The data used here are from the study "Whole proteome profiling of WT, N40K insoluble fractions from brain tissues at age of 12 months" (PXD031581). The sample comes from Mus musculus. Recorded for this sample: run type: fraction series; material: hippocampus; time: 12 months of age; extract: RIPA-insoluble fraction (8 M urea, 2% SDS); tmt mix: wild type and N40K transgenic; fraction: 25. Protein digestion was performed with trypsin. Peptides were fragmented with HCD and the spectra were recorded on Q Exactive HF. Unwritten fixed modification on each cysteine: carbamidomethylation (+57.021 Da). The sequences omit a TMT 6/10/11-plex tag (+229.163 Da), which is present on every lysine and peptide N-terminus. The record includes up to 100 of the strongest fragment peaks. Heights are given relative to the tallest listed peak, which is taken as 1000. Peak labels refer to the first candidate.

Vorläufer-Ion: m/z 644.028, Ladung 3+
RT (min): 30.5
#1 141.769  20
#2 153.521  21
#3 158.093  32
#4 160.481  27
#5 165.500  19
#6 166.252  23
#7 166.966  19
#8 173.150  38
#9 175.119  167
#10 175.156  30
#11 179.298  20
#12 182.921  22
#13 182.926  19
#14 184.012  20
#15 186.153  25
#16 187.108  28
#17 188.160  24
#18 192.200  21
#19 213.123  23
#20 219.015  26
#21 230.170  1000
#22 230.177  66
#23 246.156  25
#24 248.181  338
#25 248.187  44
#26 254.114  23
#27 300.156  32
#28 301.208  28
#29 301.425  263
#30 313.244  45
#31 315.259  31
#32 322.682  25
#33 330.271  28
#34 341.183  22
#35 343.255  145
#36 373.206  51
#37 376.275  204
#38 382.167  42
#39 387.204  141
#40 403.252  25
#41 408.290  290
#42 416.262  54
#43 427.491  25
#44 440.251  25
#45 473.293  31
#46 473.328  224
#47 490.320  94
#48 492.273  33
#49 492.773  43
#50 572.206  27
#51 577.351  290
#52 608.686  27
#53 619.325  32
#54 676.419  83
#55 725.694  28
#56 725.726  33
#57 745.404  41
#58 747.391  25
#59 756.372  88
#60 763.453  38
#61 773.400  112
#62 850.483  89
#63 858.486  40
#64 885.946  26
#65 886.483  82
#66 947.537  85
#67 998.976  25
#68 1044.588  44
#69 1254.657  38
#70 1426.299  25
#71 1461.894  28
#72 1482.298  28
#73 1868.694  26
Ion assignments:
- y1 +K, 376.275
- y2 +N, 490.320
- y3 +S, 577.351
- y4 +V, 676.419
- y5 +S, 763.453
- y6 +S, 850.483
- y7 +P, 947.537
- y8 +P, 1044.588
- b3++ +ERE, 322.682
- b4 +E, 773.400
- b4++, 387.204
- b5 +L, 886.483
- b6++ +P, 492.273
- b9 +PSS, 1254.657
- y2-NH3, 473.293
- b4-NH3, 756.372
- a4, 745.404
- a5, 858.486
- intact tag, 230.170
Proposed sequence: EREELPPSSVSNK
Probability correct: 0.99
Other possibilities: -
Modified residues: only the fixed ones
Molecular formula: C77[13C]8H142N20[15N]2O28
Theoretical neutral mass: 1929.0573 Da
Cleavages seen: 10 of 12
Protein: RAB11-binding protein RELCH (Relch, Q148V7)
Location: 461-473
Observed mass: 1929.062 Da
Stretches of unproven order: E1-E3